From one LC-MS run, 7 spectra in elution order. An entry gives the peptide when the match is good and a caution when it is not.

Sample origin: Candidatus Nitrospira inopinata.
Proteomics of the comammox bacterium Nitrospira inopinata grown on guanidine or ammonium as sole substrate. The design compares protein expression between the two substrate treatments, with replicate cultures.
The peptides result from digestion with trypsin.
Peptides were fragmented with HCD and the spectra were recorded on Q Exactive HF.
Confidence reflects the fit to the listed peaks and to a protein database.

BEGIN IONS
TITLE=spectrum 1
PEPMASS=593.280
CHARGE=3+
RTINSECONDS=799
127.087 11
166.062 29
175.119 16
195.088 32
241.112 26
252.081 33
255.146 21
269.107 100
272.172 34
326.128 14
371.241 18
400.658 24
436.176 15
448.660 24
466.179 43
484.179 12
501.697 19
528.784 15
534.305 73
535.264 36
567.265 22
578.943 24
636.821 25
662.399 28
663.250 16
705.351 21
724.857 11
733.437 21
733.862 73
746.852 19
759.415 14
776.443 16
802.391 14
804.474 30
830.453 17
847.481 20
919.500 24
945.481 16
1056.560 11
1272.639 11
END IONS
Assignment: no confident match

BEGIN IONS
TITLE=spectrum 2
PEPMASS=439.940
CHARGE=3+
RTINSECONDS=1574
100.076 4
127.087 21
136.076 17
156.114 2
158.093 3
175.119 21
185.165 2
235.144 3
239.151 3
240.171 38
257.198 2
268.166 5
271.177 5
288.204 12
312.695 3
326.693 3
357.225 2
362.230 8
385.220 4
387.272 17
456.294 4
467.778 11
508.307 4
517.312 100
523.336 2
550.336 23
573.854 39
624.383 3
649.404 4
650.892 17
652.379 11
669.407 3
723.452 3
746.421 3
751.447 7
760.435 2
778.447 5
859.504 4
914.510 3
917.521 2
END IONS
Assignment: [+43.0058]-KIVREVYVLR
Posterior probability: 80%
Also possible: K[+43.0058]IVREVYVLR (10%)
Same sequence; the site is what is uncertain.
Interpreted peaks (best match):
517.312 → y8++
573.854 → y9++
550.336 → y4
175.119 → y1
136.076 → immonium Y
387.272 → y3
288.204 → y2
467.778 → y7++
652.379 → b5-NH3
751.447 → b6-NH3
778.447 → y6
271.177 → y2-NH3
268.166 → b2-NH3
508.307 → y8-H2O++
385.220 → VRE internal
649.404 → y5
158.093 → y1-NH3
326.693 → b5-NH3++
914.510 → b7-NH3
669.407 → b5
257.198 → a2
917.521 → y7-NH3
523.336 → b4-NH3
760.435 → y6-H2O

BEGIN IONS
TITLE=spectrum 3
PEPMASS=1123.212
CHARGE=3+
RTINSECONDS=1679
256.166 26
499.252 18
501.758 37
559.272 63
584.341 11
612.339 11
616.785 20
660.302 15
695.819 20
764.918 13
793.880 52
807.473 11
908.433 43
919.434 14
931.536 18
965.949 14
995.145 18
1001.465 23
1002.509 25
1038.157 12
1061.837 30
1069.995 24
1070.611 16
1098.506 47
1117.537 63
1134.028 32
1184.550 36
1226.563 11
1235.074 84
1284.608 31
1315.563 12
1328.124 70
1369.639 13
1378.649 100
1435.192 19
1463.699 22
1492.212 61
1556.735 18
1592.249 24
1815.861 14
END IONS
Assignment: ALAEGGLTSVTTAGHADTQPVASN[+0.9840]DTEAGRAQNR
Posterior probability: 99%
Interpreted peaks:
1378.649 → y27++
1235.074 → y24++
1328.124 → y26++
559.272 → y10++
1117.537 → y10
1492.212 → y30++
793.880 → y15++
1098.506 → y21++
908.433 → y17++
501.758 → y9++
1184.550 → y23++
1134.028 → y22++
1284.608 → y25++
1061.837 → y32+++
256.166 → b3
1002.509 → y9
1069.995 → y20++
1592.249 → y32++
1001.465 → y19++
1463.699 → y29++
695.819 → y13++
616.785 → y11++
1435.192 → y28++
499.252 → b6
1556.735 → y31++
660.302 → y12++
1815.861 → y17
965.949 → y18++
1369.639 → y27-H2O++
1038.157 → y31+++
1226.563 → y24-NH3++
584.341 → a7
612.339 → b7

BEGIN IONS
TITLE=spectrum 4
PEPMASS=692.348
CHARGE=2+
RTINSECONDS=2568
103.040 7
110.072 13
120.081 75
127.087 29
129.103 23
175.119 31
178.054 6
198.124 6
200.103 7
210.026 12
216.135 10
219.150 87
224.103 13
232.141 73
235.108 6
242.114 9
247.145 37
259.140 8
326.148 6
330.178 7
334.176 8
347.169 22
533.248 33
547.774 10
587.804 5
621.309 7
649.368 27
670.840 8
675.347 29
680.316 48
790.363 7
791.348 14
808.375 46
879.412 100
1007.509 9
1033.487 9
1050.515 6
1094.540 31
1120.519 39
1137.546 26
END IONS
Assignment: VFSK[+43.0058]AQFWDGR
Posterior probability: 85%
Interpreted peaks:
879.412 → y7
219.150 → a2
120.081 → immonium F
232.141 → y2
680.316 → y5
808.375 → y6
1120.519 → y9-NH3
247.145 → b2
533.248 → y4
175.119 → y1
1137.546 → y9
347.169 → y3
791.348 → y6-NH3
1033.487 → y8-NH3
259.140 → SK[+43.0058] internal
334.176 → b3
200.103 → AQ internal
790.363 → y6-H2O
330.178 → SK[+43.0058]A internal
235.108 → FS internal
1050.515 → y8

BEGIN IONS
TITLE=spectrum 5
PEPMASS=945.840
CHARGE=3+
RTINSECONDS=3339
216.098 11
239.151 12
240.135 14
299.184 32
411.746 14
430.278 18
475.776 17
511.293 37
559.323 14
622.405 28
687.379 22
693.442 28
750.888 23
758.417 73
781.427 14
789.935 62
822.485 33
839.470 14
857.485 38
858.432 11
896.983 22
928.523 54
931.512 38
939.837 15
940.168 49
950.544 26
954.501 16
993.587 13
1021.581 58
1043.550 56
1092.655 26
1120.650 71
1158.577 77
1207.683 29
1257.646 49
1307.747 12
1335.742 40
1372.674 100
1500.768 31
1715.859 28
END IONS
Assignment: [+43.0058]-VRPLLAEQAVSQKDVDDAVAQELAAR
Posterior probability: 85%
Interpreted peaks:
1372.674 → y13
1158.577 → y11
758.417 → y7
1120.650 → b10
789.935 → b14++
1021.581 → b9
1043.550 → y10
928.523 → y9
940.168 → precursor-NH3+++
1257.646 → y12
1335.742 → b12
857.485 → y8
511.293 → b9++
822.485 → b7
299.184 → b2
1500.768 → y14
1207.683 → b11
1715.859 → y16
693.442 → b6
622.405 → b5
950.544 → b8
1092.655 → a10
750.888 → y14++
687.379 → y6
896.983 → b16++
430.278 → y4
475.776 → b8++
954.501 → b17++
939.837 → precursor-H2O+++
559.323 → y5
411.746 → b7++
781.427 → b14-NH3++
839.470 → b15++
993.587 → a9
1307.747 → a12
858.432 → y16++
216.098 → SQ internal

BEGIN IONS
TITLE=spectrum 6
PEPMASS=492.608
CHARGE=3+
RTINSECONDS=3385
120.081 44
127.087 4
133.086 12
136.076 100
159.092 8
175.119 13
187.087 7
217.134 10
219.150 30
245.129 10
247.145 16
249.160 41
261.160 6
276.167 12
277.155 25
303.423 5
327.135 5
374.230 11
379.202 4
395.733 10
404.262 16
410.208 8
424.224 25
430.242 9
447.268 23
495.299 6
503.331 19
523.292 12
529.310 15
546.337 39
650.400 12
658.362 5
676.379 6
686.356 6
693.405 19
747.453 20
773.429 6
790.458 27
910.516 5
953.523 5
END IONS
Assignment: YIFVYPFVK[+43.0058]TR
Posterior probability: 90%
Interpreted peaks:
136.076 → immonium Y
120.081 → immonium F
249.160 → a2
546.337 → y4
219.150 → FV-CO internal
790.458 → y6
424.224 → b3
277.155 → b2
447.268 → y3
693.405 → y5
247.145 → FV internal
529.310 → y4-NH3
175.119 → y1
523.292 → b4
276.167 → y2
217.134 → PF-CO internal
245.129 → PF internal
395.733 → y6++
430.242 → y3-NH3
410.208 → FVY internal
495.299 → a4
686.356 → b5
261.160 → IF internal
676.379 → y5-NH3
773.429 → y6-NH3
953.523 → y7
658.362 → a5

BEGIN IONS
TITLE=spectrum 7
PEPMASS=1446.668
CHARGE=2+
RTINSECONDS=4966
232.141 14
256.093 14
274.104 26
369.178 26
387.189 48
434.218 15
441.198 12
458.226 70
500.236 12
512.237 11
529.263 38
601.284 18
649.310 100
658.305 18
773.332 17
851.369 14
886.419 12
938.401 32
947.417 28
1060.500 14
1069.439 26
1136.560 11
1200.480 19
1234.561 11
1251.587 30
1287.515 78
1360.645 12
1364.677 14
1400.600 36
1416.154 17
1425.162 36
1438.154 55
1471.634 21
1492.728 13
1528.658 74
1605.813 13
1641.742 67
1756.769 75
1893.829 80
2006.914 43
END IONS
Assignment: [+43.0058]-ETIAAEDILHDLGAISMMSSDSQAMGR
Posterior probability: 90%
Interpreted peaks:
649.310 → y6
1893.829 → y18
1287.515 → y12
1756.769 → y17
1528.658 → y15
458.226 → b4
1641.742 → y16
1438.154 → precursor-NH3++
387.189 → b3
2006.914 → y19
529.263 → b5
1400.600 → y13
938.401 → y9
1251.587 → b11
947.417 → y18++
1069.439 → y10
369.178 → b3-H2O
274.104 → b2
1471.634 → y14
1200.480 → y11
658.305 → b6
773.332 → b7
434.218 → y4
851.369 → y8
1364.677 → b12
1060.500 → y20++
232.141 → y2
256.093 → b2-H2O
1492.728 → b14
1605.813 → b15
886.419 → b8
1360.645 → y26++
1136.560 → b10